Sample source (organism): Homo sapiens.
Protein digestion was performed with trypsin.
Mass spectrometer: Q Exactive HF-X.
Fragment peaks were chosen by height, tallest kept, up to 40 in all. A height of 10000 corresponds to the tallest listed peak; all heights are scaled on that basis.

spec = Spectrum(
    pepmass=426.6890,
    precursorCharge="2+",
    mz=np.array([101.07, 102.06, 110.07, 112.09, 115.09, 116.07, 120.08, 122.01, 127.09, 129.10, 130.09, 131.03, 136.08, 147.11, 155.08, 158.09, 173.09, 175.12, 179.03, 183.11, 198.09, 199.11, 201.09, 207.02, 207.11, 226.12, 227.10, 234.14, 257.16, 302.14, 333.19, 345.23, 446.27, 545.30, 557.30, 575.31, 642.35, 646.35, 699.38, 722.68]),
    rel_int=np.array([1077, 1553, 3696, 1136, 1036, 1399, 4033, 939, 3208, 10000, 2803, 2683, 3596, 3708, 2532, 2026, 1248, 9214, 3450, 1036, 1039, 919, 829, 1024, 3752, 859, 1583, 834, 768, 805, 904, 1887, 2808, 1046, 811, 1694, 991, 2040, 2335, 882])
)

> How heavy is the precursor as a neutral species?
Take the m/z, subtract 1.00728, multiply what remains by 2, and you get 851.363 Da.

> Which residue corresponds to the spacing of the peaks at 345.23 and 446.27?
Spacing 101.04 -> threonine (T), residue mass 101.05.

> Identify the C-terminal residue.
Arginine, written R.

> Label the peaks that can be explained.
- y1 +R, 175.12
- y3 +AV, 345.23
- y4 +T, 446.27
- y5 +E, 575.31
- y6 +A, 646.35
- b2 +GC[Methylthio], 207.02
- y1-NH3, 158.09
- y2-NH3, 257.16
- y5-H2O, 557.30
- a2, 179.03
- internal AET, 302.14
- imm. E, 102.06
- imm. R-NH3, 112.09

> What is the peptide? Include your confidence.
GC[Methylthio]AETAVR
Certainty: firm

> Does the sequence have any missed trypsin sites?
None were missed.

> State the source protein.
TAF6-like RNA polymerase II p300/CBP-associated factor-associated factor 65 kDa subunit 6L (TAF6L, Q9Y6J9), residues 121 to 128.